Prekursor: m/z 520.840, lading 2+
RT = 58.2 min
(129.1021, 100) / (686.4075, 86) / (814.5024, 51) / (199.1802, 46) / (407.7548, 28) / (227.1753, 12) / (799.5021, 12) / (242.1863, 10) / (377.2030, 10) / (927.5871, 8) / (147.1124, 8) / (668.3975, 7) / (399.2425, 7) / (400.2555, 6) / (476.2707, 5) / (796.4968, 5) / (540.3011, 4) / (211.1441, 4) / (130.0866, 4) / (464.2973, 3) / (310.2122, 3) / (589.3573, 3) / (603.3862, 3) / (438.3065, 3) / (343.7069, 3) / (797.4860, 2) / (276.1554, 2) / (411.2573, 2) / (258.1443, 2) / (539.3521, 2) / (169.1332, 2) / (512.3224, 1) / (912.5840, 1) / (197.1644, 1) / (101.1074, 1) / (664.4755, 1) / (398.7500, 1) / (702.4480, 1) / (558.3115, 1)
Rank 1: IIKPLVTEK (confidence 50%); alternatively IIKPIVTEK (confidence 50%)
The I/L forms fit the peaks equally well.
Peak annotations for the first candidate:
imm(K) 101.1074
y1-H2O 129.1021
y1-NH3 130.0866
y1 147.1124
a2 199.1802
int PL 211.1441
b2 227.1753
int IK 242.1863
y2-H2O 258.1443
y2 276.1554
int PLV 310.2122
y6(2+) 343.7069
y3 377.2030
y7-H2O(2+) 398.7500
y7-NH3(2+) 399.2425
y7(2+) 407.7548
int PLVT 411.2573
int KPLV 438.3065
y8(2+) 464.2973
y4 476.2707
prec-NH3(2+) 512.3224
int PLVTE 540.3011
y5 589.3573
b6 664.4755
y6-H2O 668.3975
y6 686.4075
y7-H2O 796.4968
y7 814.5024
y8 927.5871

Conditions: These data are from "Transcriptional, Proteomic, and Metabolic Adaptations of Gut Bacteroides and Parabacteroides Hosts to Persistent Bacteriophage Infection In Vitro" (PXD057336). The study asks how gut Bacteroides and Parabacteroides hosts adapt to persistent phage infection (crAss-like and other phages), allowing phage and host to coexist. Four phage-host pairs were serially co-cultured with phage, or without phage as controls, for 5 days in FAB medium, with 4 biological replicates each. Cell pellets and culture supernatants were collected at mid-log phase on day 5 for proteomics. Digest: trypsin. Instrument = Orbitrap Exploris 480; fragmentation = HCD.